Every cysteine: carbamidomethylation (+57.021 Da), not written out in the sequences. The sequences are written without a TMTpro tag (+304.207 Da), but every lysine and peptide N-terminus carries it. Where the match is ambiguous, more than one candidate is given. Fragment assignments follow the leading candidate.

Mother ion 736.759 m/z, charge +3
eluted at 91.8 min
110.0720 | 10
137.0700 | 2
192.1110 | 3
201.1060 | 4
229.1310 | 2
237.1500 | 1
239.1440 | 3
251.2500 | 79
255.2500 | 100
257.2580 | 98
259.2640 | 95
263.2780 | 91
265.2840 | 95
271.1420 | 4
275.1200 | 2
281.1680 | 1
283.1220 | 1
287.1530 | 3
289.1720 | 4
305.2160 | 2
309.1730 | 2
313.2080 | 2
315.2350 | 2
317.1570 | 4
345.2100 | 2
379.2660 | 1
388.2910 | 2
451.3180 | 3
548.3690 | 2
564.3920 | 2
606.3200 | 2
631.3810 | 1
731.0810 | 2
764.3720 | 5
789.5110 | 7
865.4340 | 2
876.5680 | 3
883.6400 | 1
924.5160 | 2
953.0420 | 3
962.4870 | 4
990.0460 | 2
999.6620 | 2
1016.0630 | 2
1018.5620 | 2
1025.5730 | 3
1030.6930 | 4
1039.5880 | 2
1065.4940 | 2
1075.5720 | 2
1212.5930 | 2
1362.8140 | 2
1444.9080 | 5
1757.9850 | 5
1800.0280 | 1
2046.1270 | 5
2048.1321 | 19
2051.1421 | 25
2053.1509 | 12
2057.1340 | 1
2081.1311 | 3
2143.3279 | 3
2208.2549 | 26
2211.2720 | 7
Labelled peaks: y(1) = 451.3180, y(3) = 1030.6930, y(7) = 1444.9080, b(4) = 764.3720, b(5) = 865.4340, b(7) = 1065.4940, b(10) = 1757.9850, y(10)-NH3 = 1800.0280, precursor-NH3+++ = 731.0810, whole tag = 305.2160
Suggested sequence: SQEDTEAIFKK [very likely, 90%]
Mods: only the fixed ones
Elemental formula: C80[13C]21H165N17[15N]6O30
Bond coverage: 5 of 10
Measured neutral mass: 2207.255 Da
Residues the ladder does not order: S1-D4, E6-A7, F9-K10

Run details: The biological material was derived from Cricetulus griseus. Recorded for this sample: run type: fraction series; strain: CHO-K1 GS; material: cells; extract: tryptic peptides, high pH reversed-phase fraction; fraction: fraction 3. The digest was prepared with trypsin. Spectra were acquired on timsTOF Pro.